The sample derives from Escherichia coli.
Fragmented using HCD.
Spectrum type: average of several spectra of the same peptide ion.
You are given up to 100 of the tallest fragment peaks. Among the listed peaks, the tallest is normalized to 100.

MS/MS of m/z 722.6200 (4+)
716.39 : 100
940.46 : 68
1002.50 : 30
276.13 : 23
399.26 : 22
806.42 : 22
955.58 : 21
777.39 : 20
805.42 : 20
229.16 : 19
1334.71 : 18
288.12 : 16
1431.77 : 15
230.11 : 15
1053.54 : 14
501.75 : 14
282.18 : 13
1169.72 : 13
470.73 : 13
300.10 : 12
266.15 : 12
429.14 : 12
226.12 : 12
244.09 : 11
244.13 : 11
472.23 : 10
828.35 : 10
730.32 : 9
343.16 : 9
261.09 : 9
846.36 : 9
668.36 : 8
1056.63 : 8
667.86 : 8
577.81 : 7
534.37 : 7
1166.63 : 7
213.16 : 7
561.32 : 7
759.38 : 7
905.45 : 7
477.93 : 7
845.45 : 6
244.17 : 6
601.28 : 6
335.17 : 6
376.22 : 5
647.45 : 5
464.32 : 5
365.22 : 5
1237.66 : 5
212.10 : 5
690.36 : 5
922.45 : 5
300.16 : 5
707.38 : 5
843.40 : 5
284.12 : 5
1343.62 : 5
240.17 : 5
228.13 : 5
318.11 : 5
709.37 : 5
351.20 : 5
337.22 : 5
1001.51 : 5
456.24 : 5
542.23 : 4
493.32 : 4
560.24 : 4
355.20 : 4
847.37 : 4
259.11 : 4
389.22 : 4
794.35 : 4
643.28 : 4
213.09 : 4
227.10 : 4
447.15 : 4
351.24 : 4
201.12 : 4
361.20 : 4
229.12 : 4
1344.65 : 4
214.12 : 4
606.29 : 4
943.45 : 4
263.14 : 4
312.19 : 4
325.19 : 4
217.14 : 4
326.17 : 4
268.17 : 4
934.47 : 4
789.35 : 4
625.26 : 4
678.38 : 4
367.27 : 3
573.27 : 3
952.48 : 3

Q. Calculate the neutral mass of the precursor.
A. 2886.451 Da, which is the difference m/z − 1.00728 multiplied by 4.

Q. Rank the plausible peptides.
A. EGMELTQGPITGELPPALLPIEEHGMK (firm, 99%)

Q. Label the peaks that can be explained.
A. int. TQ-H2O at 212.10 | int. TQ at 230.11 | int. ME at 261.09 | int. PPA at 266.15 | int. GPI at 268.17 | int. PAL at 282.18 | int. TGE at 288.12 | b3-H2O at 300.10 | int. GEL at 300.16 | int. PIT at 312.19 | b3 at 318.11 | y3 at 335.17 | b4-H2O at 429.14 | b4 at 447.15 | y8 2+ at 470.73 | y4 at 472.23 | y13 3+ at 477.93 | b5-H2O at 542.23 | b5 at 560.24 | y5 at 601.28 | int. PIEEH at 606.29 | b6-H2O at 643.28 | y12 2+ at 667.86 | y12 2+ iso1 at 668.36 | y26 4+ at 690.36 | y13-H2O 2+ at 707.38 | y13 2+ at 716.39 | y6 at 730.32 | b7 at 789.35 | b8-H2O at 828.35 | y7 at 843.40 | y8-H2O at 922.45 | y8 at 940.46 | y9 at 1053.54 | y10 at 1166.63 | y11 at 1237.66 | y12 at 1334.71 | b13 at 1343.62 | b13 iso1 at 1344.65 | y13 at 1431.77